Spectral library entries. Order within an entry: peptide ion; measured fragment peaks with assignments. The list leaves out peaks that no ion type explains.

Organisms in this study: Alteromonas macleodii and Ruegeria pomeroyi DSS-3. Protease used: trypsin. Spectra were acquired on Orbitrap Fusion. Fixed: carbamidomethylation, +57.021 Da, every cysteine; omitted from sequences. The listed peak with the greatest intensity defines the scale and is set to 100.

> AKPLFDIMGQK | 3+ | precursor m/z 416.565
183.113 9 b2-NH3
197.128 6 b4-NH3^2
200.139 15 b2
257.160 15 y2-H2O
258.144 23 y2-NH3
275.170 11 y2
280.166 5 b3-NH3
315.165 17 y3-NH3
317.127 14 int(MGQ)
332.192 89 y3
339.238 6 int(KPL)
358.211 18 int(PLF)
376.185 10 int(LFD)
393.249 14 b4-NH3
410.278 7 b4
446.208 11 y4-NH3
463.232 100 y4
473.239 99 int(PLFD)
486.305 4 int(KPLF)
540.315 5 b5-NH3
576.318 20 y5
586.318 6 int(PLFDI)
655.346 4 b6-NH3
672.370 24 b6
691.345 16 y6
838.410 6 y7
Assignment confidence: 0.99